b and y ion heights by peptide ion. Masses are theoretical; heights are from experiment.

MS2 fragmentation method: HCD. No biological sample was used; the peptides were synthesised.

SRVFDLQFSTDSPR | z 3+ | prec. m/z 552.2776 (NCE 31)
172.108 162 b3++
175.119 999 y1
288.143 123 y5++
343.209 24 b3
359.204 499 y3
359.698 36 b6++
405.193 303 y7++
474.231 287 y4
497.261 152 b8++
575.278 558 y5
605.304 909 b5
662.310 873 y6
692.331 40 b12++
718.388 792 b6
740.857 11 b13++
784.397 17 y13++
809.379 476 y7
846.447 499 b7
937.437 22 y8

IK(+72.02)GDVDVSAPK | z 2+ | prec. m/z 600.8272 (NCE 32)
147.113 67 y1
244.166 523 y2
251.155 10 y5++
314.207 374 b2
315.203 169 y3
350.679 1 b6++
402.235 152 y4
443.729 3 b8++
501.303 140 y5
544.285 408 y10++
585.324 20 b5
616.330 78 y6
700.351 28 b6
715.398 133 y7
799.420 12 b7
830.425 78 y8
887.447 999 y9
957.489 5 b9
1054.542 1 b10
1087.563 216 y10

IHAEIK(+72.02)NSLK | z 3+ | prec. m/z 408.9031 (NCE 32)
147.113 474 y1
226.119 29 b4++
231.140 14 y4++
251.150 620 b2
260.197 163 y2
322.187 296 b3
331.198 99 y5++
347.229 232 y3
382.719 14 b6++
387.740 25 y6++
439.740 4 b7++
451.230 712 b4
461.272 999 y4
483.256 26 b8++
539.798 11 b9++
556.309 17 y9++
564.314 490 b5
661.388 276 y5
764.430 71 b6
774.472 23 y6
878.473 8 b7
903.515 4 y7
965.505 12 b8

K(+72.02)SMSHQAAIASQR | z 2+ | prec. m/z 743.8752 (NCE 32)
175.119 999 y1
288.155 317 b2
303.178 99 y2
390.210 122 y3
419.196 139 b3
461.247 653 y4
491.265 408 y9++
506.228 146 b4
534.781 127 y10++
574.331 464 y5
600.301 308 y11++
643.287 37 b5
643.817 404 y12++
645.368 453 y6
716.405 906 y7
771.345 218 b6
842.383 380 b7
844.464 939 y8
913.420 141 b8
981.522 540 y9
1068.554 328 y10
1286.627 45 y12
1312.631 152 b12

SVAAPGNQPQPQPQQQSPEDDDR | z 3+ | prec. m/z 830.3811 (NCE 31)
175.119 221 y1
187.108 594 b2
258.145 999 b3
290.146 243 y2
329.182 320 b4
373.651 86 y6++
405.173 134 y3
417.167 31 y7++
426.235 71 b5
481.197 10 y8++
483.256 73 b6
520.200 94 y4
545.226 84 y9++
597.299 67 b7
657.781 573 y11++
725.358 236 b8
746.295 473 y6
770.337 273 y13++
833.327 417 y7
882.893 123 y15++
950.469 126 b10
961.386 210 y8
1047.522 8 b11
1080.981 258 y19++
1089.444 219 y9
1175.580 60 b12
1217.503 34 y10
1314.556 651 y11
1400.692 12 b14
1539.667 135 y13
1667.726 2 y14
1764.778 86 y15

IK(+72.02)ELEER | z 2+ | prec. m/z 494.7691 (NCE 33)
175.119 273 y1
304.162 214 y2
314.207 164 b2
433.204 93 y3
438.227 106 y6++
443.250 95 b3
546.288 264 y4
675.331 999 y5
875.447 477 y6

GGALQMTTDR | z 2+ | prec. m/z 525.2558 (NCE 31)
115.050 129 b2
175.119 652 y1
186.087 561 b3
290.146 75 y2
299.171 272 b4
391.194 106 y3
427.230 91 b5
432.716 39 y7++
492.241 518 y4
558.270 44 b6
623.282 999 y5
659.318 12 b7
751.340 758 y6
864.424 120 y7